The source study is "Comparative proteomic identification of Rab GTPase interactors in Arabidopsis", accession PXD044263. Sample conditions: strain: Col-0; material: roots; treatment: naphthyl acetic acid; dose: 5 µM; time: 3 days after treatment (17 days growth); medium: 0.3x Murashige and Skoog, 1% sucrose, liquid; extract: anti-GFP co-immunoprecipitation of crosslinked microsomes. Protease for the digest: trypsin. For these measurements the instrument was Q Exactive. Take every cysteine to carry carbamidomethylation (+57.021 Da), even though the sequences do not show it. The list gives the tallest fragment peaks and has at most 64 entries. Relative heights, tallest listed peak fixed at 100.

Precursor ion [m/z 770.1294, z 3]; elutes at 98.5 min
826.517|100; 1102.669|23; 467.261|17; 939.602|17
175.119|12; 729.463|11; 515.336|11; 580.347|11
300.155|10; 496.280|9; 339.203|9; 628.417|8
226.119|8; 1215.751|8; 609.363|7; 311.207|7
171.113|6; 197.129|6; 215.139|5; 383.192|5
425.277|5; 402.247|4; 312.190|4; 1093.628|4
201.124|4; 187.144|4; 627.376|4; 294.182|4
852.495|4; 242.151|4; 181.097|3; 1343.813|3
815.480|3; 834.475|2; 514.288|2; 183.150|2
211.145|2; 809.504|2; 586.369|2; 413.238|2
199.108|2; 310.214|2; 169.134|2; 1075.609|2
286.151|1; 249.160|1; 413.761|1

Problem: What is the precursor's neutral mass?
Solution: In daltons, 2307.366, from (m/z − 1.00728) × 3.

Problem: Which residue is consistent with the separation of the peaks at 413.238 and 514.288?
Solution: A residue mass of 101.048, that of threonine (T), matches the observed gap of 101.050.

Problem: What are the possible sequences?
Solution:
1. LGELTLPAGIQIYLPTILVQR: 99%

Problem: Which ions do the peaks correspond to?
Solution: {"b2": 171.113, "y1": 175.119, "PT-H2O internal": 181.097, "LP-CO internal": 183.150, "LT-CO internal": 187.144, "LT-H2O internal": 197.129, "PT internal": 199.108, "LP internal": 211.145, "LT internal": 215.139, "PAG internal": 226.119, "IQ internal": 242.151, "y2-NH3": 286.151, "b3": 300.155, "LPAG internal": 339.203, "y3": 402.247, "b4": 413.238, "y7^2": 413.761, "LTLP internal": 425.277, "PAGIQ internal": 467.261, "b5-H2O": 496.280, "b5": 514.288, "y4": 515.336, "PAGIQI internal": 580.347, "b6-H2O": 609.363, "b6": 627.376, "y5": 628.417, "y6": 729.463, "y7": 826.517, "b9-H2O": 834.475, "b9": 852.495, "y8": 939.602, "b11-H2O": 1075.609, "b11": 1093.628, "y9": 1102.669, "y10": 1215.751, "y11": 1343.813}

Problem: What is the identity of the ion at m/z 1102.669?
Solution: The peak at m/z 1102.669 is assigned to y9, which represents the last 9 residues (YLPTILVQR), charge 1+.

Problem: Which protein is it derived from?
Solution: (thale cress) hypothetical protein (AT9943_LOCUS11040, A0A7G2EQ69), residues 409 to 429; the same sequence is also encoded elsewhere (other genes: 4).